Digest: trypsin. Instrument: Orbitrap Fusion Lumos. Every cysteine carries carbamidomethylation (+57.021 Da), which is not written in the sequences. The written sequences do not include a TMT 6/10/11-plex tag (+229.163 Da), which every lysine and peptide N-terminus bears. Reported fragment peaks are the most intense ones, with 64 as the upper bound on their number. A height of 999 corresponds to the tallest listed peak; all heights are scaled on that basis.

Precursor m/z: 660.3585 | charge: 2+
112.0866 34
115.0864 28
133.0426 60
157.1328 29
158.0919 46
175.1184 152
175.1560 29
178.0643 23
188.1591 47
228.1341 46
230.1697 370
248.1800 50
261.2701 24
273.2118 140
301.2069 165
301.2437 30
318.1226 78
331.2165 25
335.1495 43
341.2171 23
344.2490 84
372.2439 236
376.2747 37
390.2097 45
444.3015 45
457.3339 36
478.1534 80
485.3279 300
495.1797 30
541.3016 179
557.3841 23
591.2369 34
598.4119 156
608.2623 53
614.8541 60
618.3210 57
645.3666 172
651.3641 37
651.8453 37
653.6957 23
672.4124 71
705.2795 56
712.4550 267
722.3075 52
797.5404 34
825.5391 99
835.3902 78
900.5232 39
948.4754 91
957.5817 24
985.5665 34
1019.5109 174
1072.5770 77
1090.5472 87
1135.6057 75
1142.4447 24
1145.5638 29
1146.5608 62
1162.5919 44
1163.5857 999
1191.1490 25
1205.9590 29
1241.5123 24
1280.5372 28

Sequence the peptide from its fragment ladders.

Precursor m/z 660.3585, charge 2+, neutral mass 1318.702 Da.

y-ion series, C-terminus onward, starting at 19.018 (water plus a proton):
y1 175.1184: +156.1006 = R
y2 335.1495: +160.0311 = C(+57.02)
y3 495.1797: +160.0302 = C(+57.02)
y4 608.2623: +113.0826 = L/I
y5 722.3075: +114.0452 = N
y6 835.3902: +113.0827 = L/I
y7 948.4754: +113.0852 = L/I
y8 1019.5109: +71.0355 = A
Remaining mass between the last y ion and MH+: 300.20 = A with the terminal +229.16

b ladder as read from the N-terminus, with a proton (1.007) as the base:
b1 301.2069: +300.1996 = A with the terminal +229.16
b2 372.2439: +71.0370 = A
b3 485.3279: +113.0840 = L/I
b4 598.4119: +113.0840 = L/I
b5 712.4550: +114.0431 = N
b6 825.5391: +113.0841 = L/I
b7 985.5665: +160.0274 = C(+57.02)
Beyond the last b ion, up to the whole peptide (MH+, less water): 316.13 = a gap, perhaps C(+57.02) + R

Peptide matched to the spectrum: AALINLCCR, computed mass 1318.705 Da. These steps cannot tell L from I.

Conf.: 0.99
Annotation: y1 (175.1184) | y2 (335.1495) | y3 (495.1797) | y4 (608.2623) | y5 (722.3075) | y6 (835.3902) | y7 (948.4754) | y8 (1019.5109) | b1 (301.2069) | b2 (372.2439) | b3 (485.3279) | b4 (598.4119) | b5 (712.4550) | b6 (825.5391) | b7 (985.5665) | y1-NH3 (158.0919) | y2-NH3 (318.1226) | y3-NH3 (478.1534) | y4-NH3 (591.2369) | y5-NH3 (705.2795) | a1 (273.2118) | a2 (344.2490) | a3 (457.3339) | a6 (797.5404) | precursor-NH3++ (651.8453) | int(IN) (228.1341) | int(LIN) (341.2171) | immonium R-NH3 (112.0866) | immonium C(cam) (133.0426) | intact tag (230.1697)